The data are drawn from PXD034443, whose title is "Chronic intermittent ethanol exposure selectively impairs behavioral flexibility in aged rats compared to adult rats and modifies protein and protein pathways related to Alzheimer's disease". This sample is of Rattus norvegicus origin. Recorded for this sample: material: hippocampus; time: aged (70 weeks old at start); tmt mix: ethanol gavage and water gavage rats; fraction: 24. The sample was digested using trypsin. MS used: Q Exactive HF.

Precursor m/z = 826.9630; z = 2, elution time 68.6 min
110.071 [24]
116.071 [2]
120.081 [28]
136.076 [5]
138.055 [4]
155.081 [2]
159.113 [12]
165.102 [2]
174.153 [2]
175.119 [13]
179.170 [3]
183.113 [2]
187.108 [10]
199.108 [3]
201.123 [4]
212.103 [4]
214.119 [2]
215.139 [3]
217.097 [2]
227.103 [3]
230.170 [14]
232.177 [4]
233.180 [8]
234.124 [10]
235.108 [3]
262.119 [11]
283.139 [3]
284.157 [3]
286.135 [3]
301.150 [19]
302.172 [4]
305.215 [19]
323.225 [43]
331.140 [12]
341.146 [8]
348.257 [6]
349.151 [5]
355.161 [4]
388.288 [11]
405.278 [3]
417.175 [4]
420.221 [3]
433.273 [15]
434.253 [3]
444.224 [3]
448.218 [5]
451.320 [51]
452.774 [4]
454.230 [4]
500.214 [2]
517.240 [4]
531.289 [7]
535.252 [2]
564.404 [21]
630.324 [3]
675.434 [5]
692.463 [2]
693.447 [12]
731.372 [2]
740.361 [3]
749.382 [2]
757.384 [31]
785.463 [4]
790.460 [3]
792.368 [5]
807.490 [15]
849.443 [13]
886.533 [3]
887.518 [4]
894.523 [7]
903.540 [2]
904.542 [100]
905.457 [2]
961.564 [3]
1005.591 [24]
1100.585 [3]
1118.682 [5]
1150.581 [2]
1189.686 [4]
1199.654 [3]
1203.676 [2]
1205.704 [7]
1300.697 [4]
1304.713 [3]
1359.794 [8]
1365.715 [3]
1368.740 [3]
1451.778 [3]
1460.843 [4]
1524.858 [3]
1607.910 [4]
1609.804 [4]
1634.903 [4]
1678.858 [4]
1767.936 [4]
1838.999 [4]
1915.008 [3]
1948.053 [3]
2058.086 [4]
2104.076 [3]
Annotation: 120.081 (F immonium) | 159.113 (a2) | 183.113 (internal-SL-H2O) | 187.108 (b2) | 199.108 (internal-TP) | 201.123 (internal-SL) | 212.103 (internal-PN) | 214.119 (internal-VN) | 215.139 (internal-LT) | 217.097 (internal-FS-H2O) | 234.124 (internal-NF-CO) | 235.108 (internal-FS) | 262.119 (internal-NF) | 283.139 (b3-H2O) | 301.150 (b3) | 302.172 (internal-SLT) | 305.215 (cleaved tag) | 331.140 (internal-NFS-H2O) | 341.146 (internal-PNE) | 349.151 (internal-NFS) | 420.221 (a4) | 448.218 (b4) | 451.320 (y1) | 454.230 (internal-PNEI) | 517.240 (b5-H2O) | 535.252 (b5) | 564.404 (y2) | 630.324 (b6-H2O) | 675.434 (y3-H2O) | 693.447 (y3) | 731.372 (b7-H2O) | 749.382 (b7) | 790.460 (y4-NH3) | 807.490 (y4) | 886.533 (y5-H2O) | 887.518 (y5-NH3) | 904.542 (y5) | 1005.591 (y6) | 1118.682 (y7) | 1205.704 (y8)
Possible peptides:
1. SVNFSLTPNEIK[+304.2071] (99%)
PTMs: a TMTpro tag on K12; Elemental formula: C68[13C]7H122N16[15N]2O23; Theoretical neutral mass: 1651.9106 Da; Explained intensity: 56%; Bond coverage: 10 of 11; From protein: Microtubule-associated protein 1B (Map1b, P15205); Residues: 1268-1279; Taxon: Rattus norvegicus; Precursor neutral mass: 1651.911 Da